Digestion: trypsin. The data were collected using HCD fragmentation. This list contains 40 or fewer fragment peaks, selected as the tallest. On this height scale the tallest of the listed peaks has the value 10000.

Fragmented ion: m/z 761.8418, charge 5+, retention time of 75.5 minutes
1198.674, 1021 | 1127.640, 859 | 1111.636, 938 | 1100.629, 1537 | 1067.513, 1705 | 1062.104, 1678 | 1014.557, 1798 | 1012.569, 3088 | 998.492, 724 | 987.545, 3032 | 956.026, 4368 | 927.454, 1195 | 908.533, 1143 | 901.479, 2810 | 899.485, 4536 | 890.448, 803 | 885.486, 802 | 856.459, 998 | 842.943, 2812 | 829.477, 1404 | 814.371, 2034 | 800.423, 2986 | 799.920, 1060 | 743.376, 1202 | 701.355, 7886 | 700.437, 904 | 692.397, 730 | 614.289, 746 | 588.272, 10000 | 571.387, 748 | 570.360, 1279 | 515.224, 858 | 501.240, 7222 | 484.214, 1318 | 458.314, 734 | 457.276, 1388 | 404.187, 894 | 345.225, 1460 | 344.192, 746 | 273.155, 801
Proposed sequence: AKPHTIFLPQHIDADLILVVLSGKAILTVLSPNDR, 99%
Chemical formula: C175H290N46O48
Mass error: +1.6 ppm
Share of listed intensity explained: 70%
Backbone bonds with an ion: 17 of 34
Measured neutral mass: 3804.173 Da
Residues the ladder does not order: A1-L8, P9-I12, D13-D15, L21-K24, N33-R35
Annotated peaks: int SGK = 273.155, int SGKA = 344.192, y3 = 404.187, y4-NH3 = 484.214, y4 = 501.240, y5 = 588.272, b12++ = 692.397, y6 = 701.355, y7 = 800.423, b15++ = 842.943, b16++ = 899.485, y8 = 901.479, b8 = 908.533, b17++ = 956.026, b18++ = 1012.569, y9 = 1014.557, b19++ = 1062.104, b20++ = 1111.636, y10 = 1127.640, y11 = 1198.674
Likely interfering peptide: DYHVVAEIASVLSAEELLAVR (3+), giving y3 = 345.225, b4 = 515.224, y5 = 571.387, b5 = 614.289, y6 = 700.437, b7 = 814.371, y7 = 829.477, b8 = 927.454, y9 = 987.545, b9 = 998.492, y10 = 1100.629